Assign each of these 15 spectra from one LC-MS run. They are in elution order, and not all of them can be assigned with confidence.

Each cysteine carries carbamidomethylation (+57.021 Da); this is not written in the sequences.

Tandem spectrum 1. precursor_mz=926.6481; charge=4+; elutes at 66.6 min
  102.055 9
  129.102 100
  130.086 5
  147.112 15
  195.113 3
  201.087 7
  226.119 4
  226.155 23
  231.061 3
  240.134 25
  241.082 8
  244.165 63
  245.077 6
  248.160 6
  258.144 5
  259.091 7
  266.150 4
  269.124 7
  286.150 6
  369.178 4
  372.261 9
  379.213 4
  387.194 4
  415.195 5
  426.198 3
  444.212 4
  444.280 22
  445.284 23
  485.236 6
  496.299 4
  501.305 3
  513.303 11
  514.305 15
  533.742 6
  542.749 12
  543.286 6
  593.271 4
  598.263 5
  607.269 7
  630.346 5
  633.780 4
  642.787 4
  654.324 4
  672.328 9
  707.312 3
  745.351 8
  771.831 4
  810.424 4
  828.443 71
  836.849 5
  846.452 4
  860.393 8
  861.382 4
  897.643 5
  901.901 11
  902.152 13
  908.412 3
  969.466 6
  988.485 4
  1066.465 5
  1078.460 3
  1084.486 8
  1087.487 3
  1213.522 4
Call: not identified
Observed mass: 3702.563 Da

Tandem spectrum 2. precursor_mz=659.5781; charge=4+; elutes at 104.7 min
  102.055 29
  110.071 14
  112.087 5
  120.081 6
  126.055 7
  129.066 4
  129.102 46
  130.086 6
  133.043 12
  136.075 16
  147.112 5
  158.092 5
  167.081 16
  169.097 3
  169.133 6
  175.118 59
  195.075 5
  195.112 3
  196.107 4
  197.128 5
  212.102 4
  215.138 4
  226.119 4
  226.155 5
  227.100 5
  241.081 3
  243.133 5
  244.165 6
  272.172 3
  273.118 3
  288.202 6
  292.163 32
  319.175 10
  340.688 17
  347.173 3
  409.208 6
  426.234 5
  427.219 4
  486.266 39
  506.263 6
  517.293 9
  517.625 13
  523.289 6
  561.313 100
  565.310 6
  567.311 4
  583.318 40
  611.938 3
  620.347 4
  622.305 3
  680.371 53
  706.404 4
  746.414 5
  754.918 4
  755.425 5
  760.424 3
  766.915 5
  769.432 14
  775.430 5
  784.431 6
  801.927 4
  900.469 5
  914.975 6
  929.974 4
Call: SS[Phospho]PKTPPRRPVPVADCEPPPVDR with an M+1 precursor
How sure: 40%
Close rivals: S[Phospho]SPKTPPRRPVPVADCEPPPVDR with an M+1 precursor, probability 25%; SSPKT[Phospho]PPRRPVPVADCEPPPVDR with an M+1 precursor, probability 20%
The doubt is over which residue is modified.
Protein: GRB2-associated-binding protein 1 (GAB1, Q13480); Protein's organism: Homo sapiens; Observed mass: 2634.283 Da (M+1 peak)
Matched peaks under the best match:
102.055  immonium E
112.087  immonium R-NH3
133.043  immonium C(cam)
158.092  y1-NH3
175.118  y1
195.112  y3²⁺
273.118  y2-NH3
292.163  y5²⁺
340.688  y6²⁺
409.208  internal PPVD
486.266  y4
506.263  internal PPPVD
565.310  y5-H2O
583.318  y5
680.371  y6
784.431  b15-H3PO4²⁺

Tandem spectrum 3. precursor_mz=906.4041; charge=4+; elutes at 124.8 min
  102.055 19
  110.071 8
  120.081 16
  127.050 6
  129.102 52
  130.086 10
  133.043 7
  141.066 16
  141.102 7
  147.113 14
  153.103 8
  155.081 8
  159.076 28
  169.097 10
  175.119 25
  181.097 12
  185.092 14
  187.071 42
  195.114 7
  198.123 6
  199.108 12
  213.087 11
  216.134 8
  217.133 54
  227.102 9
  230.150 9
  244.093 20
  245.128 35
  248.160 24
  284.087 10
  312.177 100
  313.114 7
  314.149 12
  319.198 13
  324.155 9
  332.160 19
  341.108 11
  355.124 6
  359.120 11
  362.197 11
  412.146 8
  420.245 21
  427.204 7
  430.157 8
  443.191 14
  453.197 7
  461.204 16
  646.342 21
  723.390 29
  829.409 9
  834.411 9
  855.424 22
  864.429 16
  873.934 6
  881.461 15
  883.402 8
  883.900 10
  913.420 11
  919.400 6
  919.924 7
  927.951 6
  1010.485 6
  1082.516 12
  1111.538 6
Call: KSSFN[Deamidated]VSDVARPEAAGS[Phospho]PPEEGGCTEGTPAKDHR with an M+1 precursor
How sure: 55%
Close rivals: KSS[Phospho]FNVSDVARPEAAGSPPEEGGCTEGTPAKDHR with an M+2 precursor, probability 10%; KSSFNVSDVARPEAAGS[Phospho]PPEEGGCTEGTPAKDHR with an M+2 precursor, probability 10%; KSSFNVS[Phospho]DVARPEAAGSPPEEGGCTEGTPAKDHR with an M+2 precursor, probability 10%
Protein: Rho GTPase-activating protein 45 (ARHGAP45, Q92619); Protein's organism: Homo sapiens; Observed mass: 3621.587 Da (M+1 peak)
Matched peaks under the best match:
102.055  immonium E
110.071  immonium H
120.081  immonium F
133.043  immonium C(cam)
175.119  y1
198.123  b2-H2O
199.108  b2-NH3
216.134  b2
244.093  internal EGG
312.177  y2
324.155  b6-NH3²⁺
362.197  y6²⁺
427.204  y3
453.197  internal PPEE
723.390  y6
864.429  y8-NH3
881.461  y8
883.900  b17-H2O²⁺
919.400  y17²⁺
1010.485  y9
1111.538  y10

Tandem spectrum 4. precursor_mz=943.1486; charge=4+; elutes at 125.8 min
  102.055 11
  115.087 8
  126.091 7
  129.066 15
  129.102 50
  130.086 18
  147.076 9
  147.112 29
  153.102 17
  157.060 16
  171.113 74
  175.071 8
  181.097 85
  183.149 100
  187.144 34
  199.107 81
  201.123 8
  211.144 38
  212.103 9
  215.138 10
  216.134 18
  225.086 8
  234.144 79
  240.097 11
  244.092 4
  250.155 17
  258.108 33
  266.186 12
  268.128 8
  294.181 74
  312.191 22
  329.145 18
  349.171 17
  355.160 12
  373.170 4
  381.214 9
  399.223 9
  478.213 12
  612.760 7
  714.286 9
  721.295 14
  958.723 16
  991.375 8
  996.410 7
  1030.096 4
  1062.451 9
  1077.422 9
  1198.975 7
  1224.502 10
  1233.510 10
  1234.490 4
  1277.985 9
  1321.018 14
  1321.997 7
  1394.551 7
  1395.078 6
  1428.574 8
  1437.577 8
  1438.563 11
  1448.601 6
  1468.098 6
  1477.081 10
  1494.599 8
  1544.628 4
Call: SSTPLPTISSSAENTRQNGSNDSDRYS[Phospho]DNEEDSK with an M+1 precursor
How sure: 45%
Close rivals: SSTPLPTIS[Phospho]SSAENTRQNGSNDSDRYSDNEEDSK with an M+1 precursor, probability 10%; SSTPLPTISSSAENTRQNGS[Phospho]NDSDRYSDNEEDSK with an M+1 precursor, probability 5%; SSTPLPTISSS[Phospho]AENTRQNGSNDSDRYSDNEEDSK with an M+1 precursor, probability 5%; something else, probability 35%
The doubt is over which residue is modified.
Observed mass: 3768.565 Da (M+1 peak)
Matched peaks under the best match:
102.055  immonium E
129.102  y1-H2O
130.086  y1-NH3
147.076  a2
147.112  y1
157.060  b2-H2O
175.071  b2
216.134  y2-H2O
234.144  y2
258.108  b3-H2O
294.181  internal TPL-H2O
312.191  internal TPL
349.171  y3
355.160  b4-H2O
373.170  b4
399.223  internal STPL
478.213  y4
612.760  y10-H3PO4²⁺
721.295  y6
991.375  y26³⁺
1224.502  y10-H3PO4
1437.577  y26-H3PO4²⁺

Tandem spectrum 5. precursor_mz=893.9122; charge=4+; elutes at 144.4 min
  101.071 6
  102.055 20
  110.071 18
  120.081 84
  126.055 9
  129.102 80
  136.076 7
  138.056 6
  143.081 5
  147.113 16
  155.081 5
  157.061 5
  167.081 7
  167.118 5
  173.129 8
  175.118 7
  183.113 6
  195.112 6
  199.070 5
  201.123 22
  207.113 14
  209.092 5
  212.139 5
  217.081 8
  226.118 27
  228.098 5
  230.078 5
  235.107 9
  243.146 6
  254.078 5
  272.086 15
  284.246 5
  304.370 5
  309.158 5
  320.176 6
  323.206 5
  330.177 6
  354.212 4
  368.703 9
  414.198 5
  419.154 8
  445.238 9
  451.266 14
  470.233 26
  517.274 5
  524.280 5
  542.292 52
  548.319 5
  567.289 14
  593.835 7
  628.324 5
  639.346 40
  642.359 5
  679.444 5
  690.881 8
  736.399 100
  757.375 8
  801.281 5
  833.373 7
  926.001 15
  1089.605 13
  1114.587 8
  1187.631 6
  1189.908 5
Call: LSFSDSESDNSADSS[Phospho]LPSREPPPPQKPPPPNSK with an M+1 precursor
How sure: 15%
Close rivals: LSFSDS[Phospho]ESDNSADSSLPSREPPPPQKPPPPNSK with an M+1 precursor, probability 15%; LSFS[Phospho]DSESDNSADSSLPSREPPPPQKPPPPNSK with an M+1 precursor, probability 10%; LSFSDSES[Phospho]DNSADSSLPSREPPPPQKPPPPNSK with an M+1 precursor, probability 10%; something else, probability 50%
The doubt is over which residue is modified.
Observed mass: 3571.620 Da (M+1 peak)
Matched peaks under the best match:
101.071  immonium Q
102.055  immonium E
120.081  immonium F
129.102  y1-H2O
147.113  y1
167.118  internal PP-CO
173.129  a2
183.113  b2-H2O
195.112  internal PP
199.070  internal SE-H2O
201.123  b2
207.113  internal SF-CO
217.081  internal SE
226.118  internal PQ
230.078  internal DN
235.107  internal SF
309.158  internal PPN
320.176  y6²⁺
323.206  internal KPP
330.177  b3-H2O
354.212  internal PQK
368.703  y7²⁺
445.238  y4
451.266  internal PPQK
470.233  internal PSRE
517.274  internal PPPPQ
524.280  y5-H2O
542.292  y5
548.319  internal PPPQK
567.289  internal PSREP
593.835  y11²⁺
639.346  y6
642.359  y12²⁺
690.881  y13²⁺
736.399  y7
1089.605  y10

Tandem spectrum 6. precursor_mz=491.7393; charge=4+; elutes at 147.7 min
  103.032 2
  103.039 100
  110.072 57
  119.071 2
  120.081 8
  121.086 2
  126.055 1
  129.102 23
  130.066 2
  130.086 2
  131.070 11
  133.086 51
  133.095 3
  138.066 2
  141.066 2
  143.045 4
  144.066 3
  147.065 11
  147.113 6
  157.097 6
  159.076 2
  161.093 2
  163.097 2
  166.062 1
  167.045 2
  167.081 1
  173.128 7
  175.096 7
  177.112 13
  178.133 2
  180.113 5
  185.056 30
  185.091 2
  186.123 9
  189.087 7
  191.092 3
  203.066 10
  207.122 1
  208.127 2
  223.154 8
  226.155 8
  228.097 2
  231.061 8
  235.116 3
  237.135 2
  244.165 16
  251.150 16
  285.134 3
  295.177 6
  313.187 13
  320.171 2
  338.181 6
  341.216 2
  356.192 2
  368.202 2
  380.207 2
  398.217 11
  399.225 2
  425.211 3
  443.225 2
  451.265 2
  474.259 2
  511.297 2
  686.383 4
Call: no reliable match
Observed mass: 1962.928 Da

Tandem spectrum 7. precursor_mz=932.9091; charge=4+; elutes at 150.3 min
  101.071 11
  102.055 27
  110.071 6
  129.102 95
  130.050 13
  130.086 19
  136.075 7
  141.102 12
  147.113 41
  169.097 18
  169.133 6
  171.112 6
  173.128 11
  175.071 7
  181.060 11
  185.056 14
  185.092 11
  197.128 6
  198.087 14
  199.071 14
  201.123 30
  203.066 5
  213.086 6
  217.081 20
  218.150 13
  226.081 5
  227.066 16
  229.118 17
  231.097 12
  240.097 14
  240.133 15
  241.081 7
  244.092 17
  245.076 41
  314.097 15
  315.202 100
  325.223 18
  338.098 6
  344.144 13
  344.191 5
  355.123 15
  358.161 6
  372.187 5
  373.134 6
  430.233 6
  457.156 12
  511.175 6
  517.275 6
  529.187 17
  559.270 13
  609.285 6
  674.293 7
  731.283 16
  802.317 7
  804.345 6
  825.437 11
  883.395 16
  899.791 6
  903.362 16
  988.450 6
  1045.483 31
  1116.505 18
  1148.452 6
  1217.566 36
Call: DSENT[Phospho]PVKGGTVADLDEQDEETVTAGGKEDEDPAK with an M+2 precursor
How sure: 75%
Close rivals: DS[Phospho]ENTPVKGGTVADLDEQDEETVTAGGKEDEDPAK with an M+2 precursor, probability 10%; DSENTPVKGGT[Phospho]VADLDEQDEETVTAGGKEDEDPAK with an M+2 precursor, probability 5%
The doubt is over which residue is modified.
Protein: SWI/SNF complex subunit SMARCC1 (SMARCC1, Q92922); Protein's organism: Homo sapiens; Observed mass: 3727.607 Da (M+2 peak)
Matched peaks under the best match:
101.071  immonium Q
102.055  immonium E
129.102  y1-H2O
130.086  y1-NH3
147.113  y1
175.071  a2
185.056  b2-H2O
201.123  y2-NH3
203.066  b2
218.150  y2
314.097  b3-H2O
315.202  y3
325.223  internal PVK
344.144  internal DLD
344.191  internal KGGT
355.123  internal DEQ-H2O
358.161  internal LDE
372.187  internal GGKE
373.134  internal DEQ
430.233  y4
457.156  internal DEDP
529.187  b5-H3PO4
559.270  y5
609.285  y12²⁺
674.293  y6
988.450  y9
1045.483  y10
1116.505  y11
1148.452  b11-H2O
1217.566  y12

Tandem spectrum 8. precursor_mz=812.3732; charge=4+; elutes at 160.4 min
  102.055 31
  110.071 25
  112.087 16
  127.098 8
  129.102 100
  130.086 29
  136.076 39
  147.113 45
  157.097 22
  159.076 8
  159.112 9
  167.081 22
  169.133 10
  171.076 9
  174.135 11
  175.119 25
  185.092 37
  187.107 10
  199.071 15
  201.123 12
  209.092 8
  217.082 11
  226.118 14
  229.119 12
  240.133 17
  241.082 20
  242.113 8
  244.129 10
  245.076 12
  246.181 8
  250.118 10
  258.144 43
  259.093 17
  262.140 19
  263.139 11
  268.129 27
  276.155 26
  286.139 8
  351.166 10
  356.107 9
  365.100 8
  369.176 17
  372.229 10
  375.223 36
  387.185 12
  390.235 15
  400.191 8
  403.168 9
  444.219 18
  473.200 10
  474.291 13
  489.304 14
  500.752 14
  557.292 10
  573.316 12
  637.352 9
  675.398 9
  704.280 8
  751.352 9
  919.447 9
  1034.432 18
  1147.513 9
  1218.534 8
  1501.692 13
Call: NKDSGSDTASAIIPSTTPSVDS[Phospho]DDESVVKDK with an M+1 precursor
How sure: 50%
Close rivals: NKDSGSDTASAIIPSTTPS[Phospho]VDSDDESVVKDK with an M+1 precursor, probability 30%; something else, probability 20%
The doubt is over which residue is modified.
Protein: Rab11 family-interacting protein 1 (RAB11FIP1, Q6WKZ4); Protein's organism: Homo sapiens; Observed mass: 3245.464 Da (M+1 peak)
Matched peaks under the best match:
102.055  immonium E
129.102  y1-H2O
130.086  y1-NH3
147.113  y1
171.076  b3-NH3²⁺
187.107  y3-NH3²⁺
226.118  b2-NH3
244.129  y2-H2O
262.140  y2
268.129  internal PST-H2O
286.139  internal PST
372.229  y3-H2O
387.185  internal PSTT
390.235  y3
403.168  b8²⁺
473.200  b10-H2O²⁺
489.304  y4
675.398  y6
704.280  b7
751.352  y14-H3PO4²⁺
1034.432  b11
1147.513  b12
1218.534  y11-H3PO4
1501.692  y14-H3PO4

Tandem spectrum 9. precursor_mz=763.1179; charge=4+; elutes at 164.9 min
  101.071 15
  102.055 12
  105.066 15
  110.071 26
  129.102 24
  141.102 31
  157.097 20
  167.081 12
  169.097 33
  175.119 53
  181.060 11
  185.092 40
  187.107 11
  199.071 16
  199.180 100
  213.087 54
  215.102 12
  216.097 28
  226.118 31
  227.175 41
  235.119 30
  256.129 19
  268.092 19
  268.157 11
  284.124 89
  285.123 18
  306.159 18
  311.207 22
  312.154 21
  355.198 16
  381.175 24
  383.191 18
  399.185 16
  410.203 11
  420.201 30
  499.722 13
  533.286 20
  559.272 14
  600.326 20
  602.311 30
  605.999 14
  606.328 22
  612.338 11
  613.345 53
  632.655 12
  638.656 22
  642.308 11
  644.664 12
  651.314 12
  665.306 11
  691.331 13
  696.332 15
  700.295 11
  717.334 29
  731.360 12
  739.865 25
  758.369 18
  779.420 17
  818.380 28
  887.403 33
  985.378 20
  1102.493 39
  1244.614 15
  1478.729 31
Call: VDSVPDVS[Phospho]PAPSPAGIPHGSQTIGNHFQR with an M+2 precursor
How sure: 25%
Close rivals: VDS[Phospho]VPDVSPAPSPAGIPHGSQTIGNHFQR with an M+2 precursor, probability 20%; VDSVPDVSPAPS[Phospho]PAGIPHGSQTIGNHFQR with an M+2 precursor, probability 15%; something else, probability 40%
The doubt is over which residue is modified.
Observed mass: 3048.442 Da (M+2 peak)
Matched peaks under the best match:
101.071  immonium Q
110.071  immonium H
175.119  y1
187.107  a2
215.102  b2
226.118  internal PAG
256.129  internal APS
284.124  b3-H2O
312.154  internal VPD
383.191  b4-H2O
399.185  internal DSVP
410.203  internal PSPAG
691.331  y12²⁺
731.360  y13-NH3²⁺
739.865  y13²⁺
758.369  y6
1244.614  y11
1478.729  y13

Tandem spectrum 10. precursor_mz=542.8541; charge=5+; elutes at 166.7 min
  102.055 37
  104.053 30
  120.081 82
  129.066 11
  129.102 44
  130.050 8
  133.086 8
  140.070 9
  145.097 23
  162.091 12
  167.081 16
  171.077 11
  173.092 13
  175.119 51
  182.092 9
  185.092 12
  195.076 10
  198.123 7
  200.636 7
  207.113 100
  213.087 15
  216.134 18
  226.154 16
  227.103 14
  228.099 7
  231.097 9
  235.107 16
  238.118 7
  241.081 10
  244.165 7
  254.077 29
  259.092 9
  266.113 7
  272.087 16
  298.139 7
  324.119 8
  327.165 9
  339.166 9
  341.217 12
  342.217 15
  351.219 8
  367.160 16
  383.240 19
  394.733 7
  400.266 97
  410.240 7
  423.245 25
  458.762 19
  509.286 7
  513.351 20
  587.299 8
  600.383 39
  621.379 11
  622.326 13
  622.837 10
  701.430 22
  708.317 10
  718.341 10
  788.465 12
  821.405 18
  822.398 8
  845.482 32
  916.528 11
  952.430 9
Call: SFSKEELMS[Phospho]SDLEETAGSTSIPKR with an M+1 precursor
How sure: 50%
Close rivals: SFSKEELMSS[Phospho]DLEETAGSTSIPKR with an M+1 precursor, probability 45%
The doubt is over which residue is modified.
Protein: Nucleolar protein 56 (NOP56, O00567); Protein's organism: Homo sapiens; Observed mass: 2709.234 Da (M+1 peak)
Matched peaks under the best match:
102.055  immonium E
104.053  immonium M
120.081  immonium F
129.066  internal AG
145.097  internal TA-CO
173.092  internal TA
175.119  y1
198.123  internal SK-H2O
200.636  y3²⁺
207.113  a2
213.087  internal ET-H2O
216.134  internal SK
226.154  internal PK
231.097  internal ET
235.107  b2
241.081  internal EE-H2O
259.092  internal EE
342.217  y6-H2O²⁺
351.219  y6²⁺
383.240  y3-NH3
394.733  y7²⁺
400.266  y3
423.245  y8²⁺
458.762  y9²⁺
509.286  y10²⁺
513.351  y4
600.383  y5
701.430  y6
708.317  b6
788.465  y7
821.405  b7
845.482  y8
916.528  y9

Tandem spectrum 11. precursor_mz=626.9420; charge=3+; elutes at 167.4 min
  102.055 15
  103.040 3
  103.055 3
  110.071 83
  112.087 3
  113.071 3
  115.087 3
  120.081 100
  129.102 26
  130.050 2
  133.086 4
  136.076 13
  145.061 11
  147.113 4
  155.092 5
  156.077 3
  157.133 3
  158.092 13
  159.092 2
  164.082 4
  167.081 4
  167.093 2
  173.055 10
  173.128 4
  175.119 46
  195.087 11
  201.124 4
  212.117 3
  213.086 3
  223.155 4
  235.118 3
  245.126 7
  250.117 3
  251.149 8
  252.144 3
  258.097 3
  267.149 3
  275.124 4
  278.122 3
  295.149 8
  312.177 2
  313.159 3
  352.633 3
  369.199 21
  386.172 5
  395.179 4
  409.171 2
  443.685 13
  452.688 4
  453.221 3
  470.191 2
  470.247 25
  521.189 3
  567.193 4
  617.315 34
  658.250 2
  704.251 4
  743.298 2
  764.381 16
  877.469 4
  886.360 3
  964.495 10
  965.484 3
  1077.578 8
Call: N[Deamidated]GGS[Phospho]MHHLSLFFTGHR
How sure: 90%
Close rivals: none in contention
Share of listed intensity explained: 73%; Protein: Regulator of G-protein signaling 3 (RGS3, P49796); Protein's organism: Homo sapiens; Observed mass: 1877.804 Da; Stretches of unproven order: N1-G2, G3-H7
Matched peaks:
110.071  immonium H
112.087  immonium R-NH3
120.081  immonium F
145.061  a2
158.092  y1-NH3
167.093  internal GH-CO
173.055  b2
173.128  internal LS-CO
175.119  y1
195.087  internal GH
201.124  internal LS
223.155  internal HL-CO
251.149  internal HL
275.124  internal HH
295.149  y2-NH3
312.177  y2
352.633  b7-H3PO4²⁺
369.199  y3
409.171  b8-H3PO4²⁺
452.688  b9-H3PO4²⁺
453.221  y4-NH3
470.247  y4
567.193  b6-H3PO4
617.315  y5
704.251  b7-H3PO4
764.381  y6
877.469  y7
964.495  y8
1077.578  y9

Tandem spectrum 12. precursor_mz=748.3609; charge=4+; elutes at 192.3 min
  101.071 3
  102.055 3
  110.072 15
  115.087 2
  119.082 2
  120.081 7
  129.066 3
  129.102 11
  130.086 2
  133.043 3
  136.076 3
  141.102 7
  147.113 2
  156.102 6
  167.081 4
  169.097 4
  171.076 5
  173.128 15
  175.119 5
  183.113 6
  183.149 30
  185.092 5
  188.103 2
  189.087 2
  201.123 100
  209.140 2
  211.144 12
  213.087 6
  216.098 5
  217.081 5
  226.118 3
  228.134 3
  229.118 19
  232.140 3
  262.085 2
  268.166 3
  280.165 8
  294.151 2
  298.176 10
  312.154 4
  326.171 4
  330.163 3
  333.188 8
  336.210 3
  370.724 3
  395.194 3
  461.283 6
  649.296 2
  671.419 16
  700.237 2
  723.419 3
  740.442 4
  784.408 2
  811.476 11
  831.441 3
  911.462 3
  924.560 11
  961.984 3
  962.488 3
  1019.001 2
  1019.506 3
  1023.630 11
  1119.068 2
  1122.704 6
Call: DITDPLSLNTCTDEGHVVLAS[Phospho]PLKTGR with an M+1 precursor
How sure: 95%
Close rivals: none in contention
Share of listed intensity explained: 75%; Protein: 7SK snRNA methylphosphate capping enzyme (MEPCE, Q7L2J0); Protein's organism: Homo sapiens; Observed mass: 2989.414 Da (M+1 peak); Stretches of unproven order: D1-I2, D4-S21, P22-L23
Matched peaks:
102.055  immonium E
110.072  immonium H
133.043  immonium C(cam)
175.119  y1
183.149  internal PL-CO
185.092  internal DP-CO
188.103  internal NT-CO
189.087  internal TD-CO
201.123  a2
211.144  internal PL
213.087  internal DP
216.098  internal NT
217.081  internal TD
228.134  internal LN
229.118  b2
232.140  y2
262.085  internal TC
280.165  internal PLS-H2O
298.176  internal PLS
312.154  b3-H2O
326.171  internal DPL
330.163  b3
333.188  y3
336.210  y6²⁺
370.724  y7-H3PO4²⁺
461.283  y4
671.419  y6
723.419  y14-H3PO4²⁺
740.442  y7-H3PO4
811.476  y8-H3PO4
911.462  y17-H3PO4²⁺
924.560  y9-H3PO4
961.984  y18-H3PO4²⁺
962.488  y18-H3PO4²⁺+i
1023.630  y10-H3PO4
1119.068  y21-H3PO4²⁺
1122.704  y11-H3PO4

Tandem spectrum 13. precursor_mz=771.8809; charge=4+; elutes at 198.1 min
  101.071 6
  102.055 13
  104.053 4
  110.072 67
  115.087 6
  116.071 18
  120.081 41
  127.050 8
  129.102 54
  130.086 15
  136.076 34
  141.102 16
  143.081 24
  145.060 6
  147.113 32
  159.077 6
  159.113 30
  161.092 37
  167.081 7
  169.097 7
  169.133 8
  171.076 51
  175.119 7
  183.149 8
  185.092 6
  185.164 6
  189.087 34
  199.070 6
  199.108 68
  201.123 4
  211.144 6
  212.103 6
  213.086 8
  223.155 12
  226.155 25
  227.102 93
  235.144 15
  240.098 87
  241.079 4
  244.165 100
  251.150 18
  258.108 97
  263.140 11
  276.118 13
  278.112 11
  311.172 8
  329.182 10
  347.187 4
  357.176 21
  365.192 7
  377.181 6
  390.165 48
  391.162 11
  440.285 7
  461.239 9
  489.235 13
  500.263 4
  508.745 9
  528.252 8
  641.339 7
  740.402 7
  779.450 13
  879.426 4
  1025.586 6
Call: TSSVPEYVYNLHLVENDFVGGRS[Phospho]PVPK with an M+1 precursor
How sure: 85%
Close rivals: something else, probability 15%
Share of listed intensity explained: 73%; Protein: Plakophilin-2 (PKP2, Q99959); Protein's organism: Homo sapiens; Observed mass: 3083.494 Da (M+1 peak); Stretches of unproven order: T1-S2, V4-S23, P24-V25
Matched peaks:
102.055  immonium E
110.072  immonium H
120.081  immonium F
129.102  y1-H2O
130.086  y1-NH3
136.076  immonium Y
147.113  y1
161.092  a2
171.076  b2-H2O
189.087  b2
199.108  internal PE-CO
223.155  internal LH-CO
226.155  y2-H2O
227.102  internal PE
235.144  internal YV-CO
244.165  y2
251.150  internal LH
258.108  b3-H2O
263.140  internal YV
276.118  b3
278.112  internal YN
357.176  b4-H2O
365.192  internal NLH
377.181  internal VYN
390.165  internal PEY
440.285  y4
489.235  internal VPEY
528.252  internal YNLH
779.450  y8-H3PO4
1025.586  y10-H3PO4

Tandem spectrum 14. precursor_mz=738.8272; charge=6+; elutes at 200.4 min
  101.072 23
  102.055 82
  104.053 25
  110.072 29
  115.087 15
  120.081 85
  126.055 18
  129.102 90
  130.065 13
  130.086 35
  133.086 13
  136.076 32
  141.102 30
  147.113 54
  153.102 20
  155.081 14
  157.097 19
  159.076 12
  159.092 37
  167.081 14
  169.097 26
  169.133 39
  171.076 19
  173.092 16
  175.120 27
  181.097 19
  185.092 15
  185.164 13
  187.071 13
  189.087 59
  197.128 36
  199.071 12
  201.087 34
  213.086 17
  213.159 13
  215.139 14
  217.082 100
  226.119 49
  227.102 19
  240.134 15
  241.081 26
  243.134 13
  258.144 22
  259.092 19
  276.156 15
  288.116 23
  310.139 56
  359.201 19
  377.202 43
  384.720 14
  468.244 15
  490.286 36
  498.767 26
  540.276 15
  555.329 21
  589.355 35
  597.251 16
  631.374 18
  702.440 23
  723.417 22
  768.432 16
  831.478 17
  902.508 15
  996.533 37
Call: LSNPQIEWQNS[Phospho]TIDSEDGEQFDNMTDGVAEPMHGSLAGVK with an M+1 precursor
How sure: 20%
Close rivals: LSNPQIEWQNSTIDS[Phospho]EDGEQFDNMTDGVAEPMHGSLAGVK with an M+1 precursor, probability 15%; LSNPQIEWQNST[Phospho]IDSEDGEQFDNMTDGVAEPMHGSLAGVK with an M+1 precursor, probability 10%; LSNPQIEWQNSTIDSEDGEQFDNMT[Phospho]DGVAEPMHGSLAGVK with an M+1 precursor, probability 5%; something else, probability 50%
The doubt is over which residue is modified.
Observed mass: 4426.920 Da (M+1 peak)
Matched peaks under the best match:
101.072  immonium Q
102.055  immonium E
104.053  immonium M
110.072  immonium H
120.081  immonium F
129.102  y1-H2O
130.086  y1-NH3
147.113  y1
159.092  immonium W
240.134  internal GSL-H2O
258.144  internal GSL
384.720  y8²⁺
468.244  internal PQIE
498.767  y10²⁺
540.276  b5
631.374  y7
768.432  y8
996.533  y10

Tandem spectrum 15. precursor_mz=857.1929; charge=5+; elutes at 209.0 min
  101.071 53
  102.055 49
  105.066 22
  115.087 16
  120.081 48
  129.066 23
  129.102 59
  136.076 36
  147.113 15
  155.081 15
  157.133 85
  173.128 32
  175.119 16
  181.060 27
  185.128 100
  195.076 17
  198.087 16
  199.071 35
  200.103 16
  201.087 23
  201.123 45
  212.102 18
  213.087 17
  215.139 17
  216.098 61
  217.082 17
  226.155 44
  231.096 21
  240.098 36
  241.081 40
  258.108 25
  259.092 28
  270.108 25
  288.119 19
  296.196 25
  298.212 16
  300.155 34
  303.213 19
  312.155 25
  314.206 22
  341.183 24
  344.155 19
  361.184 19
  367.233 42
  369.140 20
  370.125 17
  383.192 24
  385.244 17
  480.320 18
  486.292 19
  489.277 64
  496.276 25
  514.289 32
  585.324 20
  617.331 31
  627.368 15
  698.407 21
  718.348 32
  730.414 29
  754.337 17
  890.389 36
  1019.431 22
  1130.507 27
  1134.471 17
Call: LAESLLALS[Phospho]QQEELADLPKDY[Phospho]LLSESEDEGDNDGERK with an M+2 precursor
How sure: 30%
Close rivals: LAESLLALS[Phospho]QQEELADLPKDYLLS[Phospho]ESEDEGDNDGERK with an M+2 precursor, probability 25%; LAESLLALSQQEELADLPKDY[Phospho]LLS[Phospho]ESEDEGDNDGERK with an M+2 precursor, probability 10%; LAESLLALS[Phospho]QQEELADLPKDYLLSES[Phospho]EDEGDNDGERK with an M+2 precursor, probability 10%; something else, probability 25%
The doubt is over which residue is modified.
Observed mass: 4280.928 Da (M+2 peak)
Matched peaks under the best match:
101.071  immonium Q
102.055  immonium E
129.102  y1-H2O
136.076  immonium Y
147.113  y1
157.133  a2
185.128  b2
270.108  internal AES-H2O
288.119  internal AES
296.196  internal SLL-H2O
298.212  internal LLA
300.155  internal LAD
303.213  y2
314.206  internal SLL
341.183  internal PKD
383.192  b4-H2O
385.244  internal SLLA
486.292  a5
489.277  y4
496.276  b5-H2O
514.289  b5
627.368  b6
698.407  b7
718.348  y6
890.389  y8
1019.431  y9
1134.471  y10

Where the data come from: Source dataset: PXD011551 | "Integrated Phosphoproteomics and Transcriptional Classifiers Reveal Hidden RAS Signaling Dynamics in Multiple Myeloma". Sample species: Homo sapiens. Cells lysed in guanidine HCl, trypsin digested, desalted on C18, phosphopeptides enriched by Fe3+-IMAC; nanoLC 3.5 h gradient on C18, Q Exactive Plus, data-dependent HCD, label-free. Enzyme: trypsin. Measured on Q Exactive Plus (HCD).